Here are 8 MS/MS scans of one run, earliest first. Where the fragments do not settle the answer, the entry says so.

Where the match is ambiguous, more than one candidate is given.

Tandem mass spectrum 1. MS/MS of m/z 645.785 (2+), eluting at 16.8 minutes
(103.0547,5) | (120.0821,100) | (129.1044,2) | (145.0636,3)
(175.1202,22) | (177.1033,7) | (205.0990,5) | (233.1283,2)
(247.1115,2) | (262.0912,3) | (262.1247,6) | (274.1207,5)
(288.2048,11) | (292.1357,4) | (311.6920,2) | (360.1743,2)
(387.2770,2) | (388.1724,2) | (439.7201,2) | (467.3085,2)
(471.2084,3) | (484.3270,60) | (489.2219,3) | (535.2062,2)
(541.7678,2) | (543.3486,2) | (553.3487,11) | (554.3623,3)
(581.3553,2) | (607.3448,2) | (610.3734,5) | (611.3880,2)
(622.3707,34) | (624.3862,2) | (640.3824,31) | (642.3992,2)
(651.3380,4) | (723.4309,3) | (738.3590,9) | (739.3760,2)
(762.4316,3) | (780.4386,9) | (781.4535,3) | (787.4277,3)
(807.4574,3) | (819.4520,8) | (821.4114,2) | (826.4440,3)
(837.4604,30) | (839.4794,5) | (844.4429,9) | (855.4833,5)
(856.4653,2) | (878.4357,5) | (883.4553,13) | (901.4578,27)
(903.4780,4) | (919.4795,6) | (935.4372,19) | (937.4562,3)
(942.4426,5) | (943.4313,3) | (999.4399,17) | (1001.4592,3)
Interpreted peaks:
ion	m/z
F immonium	120.08
y4	484.33
y6-H3PO4	640.38
y9-H3PO4	901.46
y1	175.12
y9-CH4SO	935.44
y9	999.44
y5-H3PO4	553.35
y2	288.20
y6	738.36
y8-H3PO4	844.44
internal GF-CO	177.10
internal GF	205.10
b3-H2O	274.12
b2	145.06
b6-H2O	535.21
y3	387.28
Suggested sequence: SGFGGM(ox)SS(ph)PVIR
Estimated confidence: secure, 98%
Mods: oxidation on M6 and phosphorylation on S8
Explained intensity: 61%
Organism: Mus musculus
Neutral mass: 1289.555 Da
Residues whose order the peaks leave open: S1-G2, G4-M6, S7-S8

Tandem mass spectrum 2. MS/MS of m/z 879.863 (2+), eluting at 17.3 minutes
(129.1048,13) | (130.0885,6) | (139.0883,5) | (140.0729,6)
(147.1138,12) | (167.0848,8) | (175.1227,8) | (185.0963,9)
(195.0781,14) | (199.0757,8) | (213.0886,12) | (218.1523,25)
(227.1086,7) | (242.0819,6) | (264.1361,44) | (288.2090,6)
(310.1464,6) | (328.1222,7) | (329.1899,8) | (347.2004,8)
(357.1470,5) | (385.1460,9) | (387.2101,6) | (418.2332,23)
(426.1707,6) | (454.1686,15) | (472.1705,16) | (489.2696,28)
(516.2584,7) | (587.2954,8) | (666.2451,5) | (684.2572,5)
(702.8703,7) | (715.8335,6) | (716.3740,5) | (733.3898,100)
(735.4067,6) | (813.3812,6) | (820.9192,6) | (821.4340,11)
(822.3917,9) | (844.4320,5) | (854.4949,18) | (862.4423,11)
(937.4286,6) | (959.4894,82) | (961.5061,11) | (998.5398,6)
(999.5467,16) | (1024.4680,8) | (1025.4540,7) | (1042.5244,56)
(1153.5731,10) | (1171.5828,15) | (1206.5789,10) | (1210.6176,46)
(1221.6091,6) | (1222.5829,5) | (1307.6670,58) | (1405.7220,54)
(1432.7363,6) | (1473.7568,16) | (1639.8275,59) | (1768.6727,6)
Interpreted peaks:
ion	m/z
y7	733.39
y9	959.49
y10-H3PO4	1042.52
y5	489.27
y2	218.15
y4	418.23
b5-H2O	472.17
y11-H3PO4	1171.58
y1-H2O	129.10
y1	147.11
b2-H2O	213.09
y8	862.44
y1-NH3	130.09
y14-H3PO4++	715.83
y7-NH3	716.37
y8-H2O	844.43
Suggested sequence: ETDGSET(ph)PEPFAAEAK
Estimated confidence: probable, 95%
Mods: phosphorylation on T7
Explained intensity: 40%
Organism: Mus musculus
Neutral mass: 1757.711 Da
Residues whose order the peaks leave open: E1-T7, P10-F11, A13-E14

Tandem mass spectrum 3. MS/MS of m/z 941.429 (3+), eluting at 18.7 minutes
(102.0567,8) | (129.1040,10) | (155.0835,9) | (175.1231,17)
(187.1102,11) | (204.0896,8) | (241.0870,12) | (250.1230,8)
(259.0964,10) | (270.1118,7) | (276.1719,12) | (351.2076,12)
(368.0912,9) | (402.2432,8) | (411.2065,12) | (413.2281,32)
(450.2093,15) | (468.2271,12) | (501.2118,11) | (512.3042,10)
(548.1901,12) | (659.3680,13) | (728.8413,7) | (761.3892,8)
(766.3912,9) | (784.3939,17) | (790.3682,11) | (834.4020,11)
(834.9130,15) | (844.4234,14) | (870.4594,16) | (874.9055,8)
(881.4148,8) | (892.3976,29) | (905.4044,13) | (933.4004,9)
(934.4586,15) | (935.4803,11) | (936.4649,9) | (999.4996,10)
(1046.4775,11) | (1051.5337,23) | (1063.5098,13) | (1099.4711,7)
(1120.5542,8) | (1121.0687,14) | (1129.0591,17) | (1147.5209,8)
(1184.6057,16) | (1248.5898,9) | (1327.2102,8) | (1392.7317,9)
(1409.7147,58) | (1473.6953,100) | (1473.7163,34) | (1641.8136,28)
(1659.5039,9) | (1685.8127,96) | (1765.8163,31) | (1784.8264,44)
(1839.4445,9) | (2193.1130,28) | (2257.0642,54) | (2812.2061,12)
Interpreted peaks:
ion	m/z
y14	1473.70
y16-H2O	1685.81
y22	2257.06
y3	413.23
y22++	1129.06
y1	175.12
y8	934.46
y9	1063.51
y5	659.37
b5-H2O	548.19
y2	276.17
y9-NH3	1046.48
y4	512.30
b3	368.09
y11	1248.59
E immonium	102.06
y22-NH3++	1120.55
b3-H3PO4	270.11
y14-NH3++	728.84
Suggested sequence: AES(ph)PTPGLTQGTEPGAGQEGAM(ox)FVHTR
Estimated confidence: probable, 90%
Mods: phosphorylation on S3 and oxidation on M22
Explained intensity: 40%
Organism: Mus musculus
Neutral mass: 2821.265 Da
Residues whose order the peaks leave open: A1-S3, P4-T5, P6-E13, P14-A16, G17-Q18, G20-M22

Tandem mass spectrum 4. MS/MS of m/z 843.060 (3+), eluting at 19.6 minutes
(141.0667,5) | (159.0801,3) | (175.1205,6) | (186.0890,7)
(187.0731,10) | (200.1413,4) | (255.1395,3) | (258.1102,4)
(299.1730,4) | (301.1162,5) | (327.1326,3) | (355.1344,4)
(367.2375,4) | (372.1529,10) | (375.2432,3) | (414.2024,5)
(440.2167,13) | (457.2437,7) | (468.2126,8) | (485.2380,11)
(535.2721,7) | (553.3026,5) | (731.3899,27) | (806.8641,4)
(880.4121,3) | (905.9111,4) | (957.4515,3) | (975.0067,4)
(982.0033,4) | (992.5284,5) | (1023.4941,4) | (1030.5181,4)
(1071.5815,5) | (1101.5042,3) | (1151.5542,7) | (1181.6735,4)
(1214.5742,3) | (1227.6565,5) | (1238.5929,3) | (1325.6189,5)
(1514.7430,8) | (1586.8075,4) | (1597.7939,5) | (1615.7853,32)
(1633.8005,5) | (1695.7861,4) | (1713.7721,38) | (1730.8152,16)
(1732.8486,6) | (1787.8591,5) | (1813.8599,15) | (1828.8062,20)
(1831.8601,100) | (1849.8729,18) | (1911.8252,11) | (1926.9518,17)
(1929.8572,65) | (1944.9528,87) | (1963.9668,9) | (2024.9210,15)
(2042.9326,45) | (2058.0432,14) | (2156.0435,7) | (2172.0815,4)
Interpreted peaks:
ion	m/z
y17-H3PO4	1831.86
y18-H3PO4	1944.95
y17	1929.86
y18	2042.93
y15	1713.77
y15-H3PO4	1615.79
y6	731.39
y16	1828.81
y16-H3PO4	1730.82
y18-H2O	2024.92
y19-H3PO4	2058.04
y17-H2O	1911.83
b5	485.24
b2	187.07
b4	372.15
b5-NH3	468.21
y14-H3PO4	1514.74
a5	457.24
y19	2156.04
internal AN	186.09
y4	535.27
y1	175.12
y11-H3PO4	1227.66
internal DAN	301.12
y9	1071.58
internal DANL	414.20
y11	1325.62
y14++	806.86
b4-NH3	355.13
y20-H3PO4	2172.08
internal ANL	299.17
y15-H2O	1695.79
y16-H2O++	905.91
b3	258.11
y3	375.24
y10	1238.59
a2	159.08
Suggested sequence: ADANLLTDTGTESS(ph)PRSPVC(cam)SLR
Estimated confidence: uncertain, 50%
Alternative assignments: ADANLLTDTGTESSPRS(ph)PVC(cam)SLR (uncertain, 40%); ADANLLTDTGTES(ph)SPRSPVC(cam)SLR (outside chance, 5%)
Organism: Mus musculus
Neutral mass: 2526.158 Da

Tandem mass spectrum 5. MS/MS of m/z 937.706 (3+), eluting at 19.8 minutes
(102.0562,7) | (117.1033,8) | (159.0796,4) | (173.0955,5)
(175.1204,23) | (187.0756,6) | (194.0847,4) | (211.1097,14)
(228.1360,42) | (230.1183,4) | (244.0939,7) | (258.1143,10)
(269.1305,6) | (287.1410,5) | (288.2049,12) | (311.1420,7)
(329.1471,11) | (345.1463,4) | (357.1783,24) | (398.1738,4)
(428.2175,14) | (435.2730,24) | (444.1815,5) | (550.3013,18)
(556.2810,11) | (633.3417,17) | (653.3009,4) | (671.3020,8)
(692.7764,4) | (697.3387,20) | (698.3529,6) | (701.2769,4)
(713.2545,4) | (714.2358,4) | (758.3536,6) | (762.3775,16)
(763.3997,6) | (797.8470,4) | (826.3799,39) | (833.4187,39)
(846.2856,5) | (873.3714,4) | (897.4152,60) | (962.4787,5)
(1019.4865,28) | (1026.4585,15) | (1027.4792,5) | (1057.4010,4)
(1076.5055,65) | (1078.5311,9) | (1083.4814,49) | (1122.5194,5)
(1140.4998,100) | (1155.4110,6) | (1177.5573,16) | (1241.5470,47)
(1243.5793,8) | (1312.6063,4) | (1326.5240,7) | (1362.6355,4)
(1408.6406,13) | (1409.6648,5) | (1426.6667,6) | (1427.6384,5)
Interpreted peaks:
ion	m/z
y10	1140.50
y10-CH4SO	1076.51
y7	897.42
y9	1083.48
y11	1241.55
b2	228.14
y7-CH4SO	833.42
y6	826.38
y9-CH4SO	1019.49
y3	435.27
b3	357.18
y1	175.12
y5	697.34
y4	550.30
y5-CH4SO	633.34
y11-CH4SO	1177.56
y6-CH4SO	762.38
y8	1026.46
b2-NH3	211.11
b4	428.22
y14-H2O	1408.64
y2	288.20
b5	556.28
internal QEA	329.15
b6	671.30
E immonium	102.06
internal QD	244.09
y12	1312.61
b8	873.37
b6-H2O	653.30
y14-CH4SO	1362.64
b10-H2O	1057.40
Suggested sequence: VQEAQDSDSDT(ph)EGGATGGEAEM(ox)DFLR
Estimated confidence: uncertain, 45%
Alternative assignments: VQEAQDSDS(ph)DTEGGATGGEAEM(ox)DFLR (uncertain, 45%); VQEAQDS(ph)DSDTEGGATGGEAEM(ox)DFLR (outside chance, 10%)
Organism: Mus musculus
Neutral mass: 2810.096 Da

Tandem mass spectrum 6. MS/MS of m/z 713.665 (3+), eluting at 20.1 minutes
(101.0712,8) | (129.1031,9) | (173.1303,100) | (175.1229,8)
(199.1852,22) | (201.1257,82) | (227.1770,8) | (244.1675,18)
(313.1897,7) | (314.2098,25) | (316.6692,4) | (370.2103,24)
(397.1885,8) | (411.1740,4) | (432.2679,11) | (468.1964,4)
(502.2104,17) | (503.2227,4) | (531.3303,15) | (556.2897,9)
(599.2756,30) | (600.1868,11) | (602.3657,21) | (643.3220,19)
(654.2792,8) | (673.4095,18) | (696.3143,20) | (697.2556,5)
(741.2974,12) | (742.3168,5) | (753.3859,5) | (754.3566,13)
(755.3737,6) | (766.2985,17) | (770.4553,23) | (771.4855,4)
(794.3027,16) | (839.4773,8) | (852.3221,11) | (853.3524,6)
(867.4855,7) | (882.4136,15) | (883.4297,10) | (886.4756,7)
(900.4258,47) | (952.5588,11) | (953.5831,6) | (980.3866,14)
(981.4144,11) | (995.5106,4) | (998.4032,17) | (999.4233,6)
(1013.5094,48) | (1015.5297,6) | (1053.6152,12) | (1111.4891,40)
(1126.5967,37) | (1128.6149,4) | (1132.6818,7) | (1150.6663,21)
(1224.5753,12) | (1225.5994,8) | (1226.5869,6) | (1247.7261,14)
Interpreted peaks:
ion	m/z
b5-H3PO4	599.28
y8	770.46
y6	602.37
y12-H3PO4	1150.67
b6-H3PO4	696.31
y7	673.41
a6	766.30
b4-H3PO4	502.21
b6	794.30
y5	531.33
y13-H3PO4	1247.73
y11-H3PO4	1053.62
y10-H3PO4	952.56
y4	432.27
b4	600.19
y9-H3PO4	839.48
b7-H3PO4++	397.19
y1	175.12
b5	697.26
Suggested sequence: M(ox)DRT(ph)PPPPTLS(ph)PAAVTVGR
Estimated confidence: secure, 98%
Mods: oxidation on M1, phosphorylation on T4 and phosphorylation on S11
Explained intensity: 28%
Organism: Mus musculus
Neutral mass: 2137.973 Da
Residues whose order the peaks leave open: M1-T4, P7-S11, T16-G18

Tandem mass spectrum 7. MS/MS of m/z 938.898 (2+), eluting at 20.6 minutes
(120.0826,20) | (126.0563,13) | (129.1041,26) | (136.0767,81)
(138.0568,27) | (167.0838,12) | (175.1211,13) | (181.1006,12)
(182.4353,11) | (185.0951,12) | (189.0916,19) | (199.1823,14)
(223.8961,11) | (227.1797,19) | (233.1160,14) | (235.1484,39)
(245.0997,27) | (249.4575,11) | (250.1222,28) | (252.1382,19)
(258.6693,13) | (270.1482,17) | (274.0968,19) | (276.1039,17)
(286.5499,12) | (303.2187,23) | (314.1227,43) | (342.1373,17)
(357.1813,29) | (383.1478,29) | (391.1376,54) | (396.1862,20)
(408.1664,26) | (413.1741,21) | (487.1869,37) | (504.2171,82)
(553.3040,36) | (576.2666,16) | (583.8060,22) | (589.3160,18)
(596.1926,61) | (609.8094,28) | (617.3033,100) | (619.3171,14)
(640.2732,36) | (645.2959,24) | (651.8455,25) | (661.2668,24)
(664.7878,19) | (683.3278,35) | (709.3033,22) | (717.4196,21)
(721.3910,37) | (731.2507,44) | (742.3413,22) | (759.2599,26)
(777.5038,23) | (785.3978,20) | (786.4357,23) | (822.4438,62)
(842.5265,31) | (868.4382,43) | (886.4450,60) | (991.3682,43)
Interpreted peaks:
ion	m/z
b5	617.30
internal LDQM(ox)	504.22
Y immonium	136.08
b8-CH4SO	822.44
b8	886.45
b8-H2O	868.44
y8	991.37
b5-CH4SO	553.30
y5	640.27
internal LDQ	357.18
internal PM(ox)Y	408.17
y3	396.19
b7	785.40
internal PAT-H2O	252.14
b2	227.18
internal PAT	270.15
y2	233.12
a2	199.18
Suggested sequence: ILDQM(ox)PATPSS(ph)PM(ox)YVD
Estimated confidence: probable, 85%
Mods: oxidation on M5, phosphorylation on S11 and oxidation on M13
Explained intensity: 39%
Organism: Mus musculus
Neutral mass: 1875.781 Da
Residues whose order the peaks leave open: D3-M5, P6-A7, P9-S11, P12-M13, V15-D16

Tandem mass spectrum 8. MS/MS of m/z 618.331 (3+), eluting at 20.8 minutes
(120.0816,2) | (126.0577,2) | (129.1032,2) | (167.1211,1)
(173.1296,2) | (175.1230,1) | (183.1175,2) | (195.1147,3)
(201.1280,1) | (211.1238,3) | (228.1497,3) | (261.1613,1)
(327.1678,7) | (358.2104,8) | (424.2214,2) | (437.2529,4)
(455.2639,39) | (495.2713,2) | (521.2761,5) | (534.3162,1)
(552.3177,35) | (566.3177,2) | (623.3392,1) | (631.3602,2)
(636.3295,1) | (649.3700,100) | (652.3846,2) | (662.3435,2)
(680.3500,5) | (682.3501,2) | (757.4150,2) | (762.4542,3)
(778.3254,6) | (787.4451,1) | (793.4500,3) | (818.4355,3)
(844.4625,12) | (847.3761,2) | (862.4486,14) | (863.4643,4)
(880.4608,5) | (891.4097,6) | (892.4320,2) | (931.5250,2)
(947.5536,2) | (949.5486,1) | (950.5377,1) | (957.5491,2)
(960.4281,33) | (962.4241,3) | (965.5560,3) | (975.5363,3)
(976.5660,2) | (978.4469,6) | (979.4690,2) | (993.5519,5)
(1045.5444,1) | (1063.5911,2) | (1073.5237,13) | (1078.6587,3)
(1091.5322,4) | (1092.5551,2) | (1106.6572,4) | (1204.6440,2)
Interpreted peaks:
ion	m/z
y7	649.37
y5	455.26
y6	552.32
b10-H2O	960.43
b11-H2O	1073.52
y4	358.21
b8	778.33
b10	978.45
b9	891.41
b11-H3PO4	993.55
b10-H3PO4	880.46
b8-H3PO4	680.35
b11	1091.53
internal PP	195.11
b2	228.15
y8	762.45
b5-H3PO4	495.27
y1-H2O	129.10
Suggested sequence: ARPTS(ph)AGGLSLLPPPPGGK
Estimated confidence: favoured, 65%
Alternative assignments: ARPT(ph)SAGGLSLLPPPPGGK (outside chance, 30%)
Organism: Mus musculus
Neutral mass: 1851.971 Da

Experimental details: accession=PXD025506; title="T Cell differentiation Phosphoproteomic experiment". The biological material was derived from Mus musculus. The study asks how T cell receptor, TGF-beta receptor and IL-6 receptor signals combine to shape early kinase signalling during regulatory T cell versus Th17 induction. D10.G4.1 mouse CD4+ T cells were left unactivated or stimulated for 10 min with combinations of CD3/CD28 beads, TGF-beta1 and IL-6 (four biological replicates), and phosphopeptides were quantified label-free. Conditions of this sample: strain: D10.G4.1 T cell line; material: CD4+ T cells; time: 10 min; medium: RPMI 1640 with 10% fetal bovine serum and IL-2; extract: Fe-NTA phosphopeptide enrichment of tryptic digest. The digestion used trypsin. Recorded on Q Exactive HF.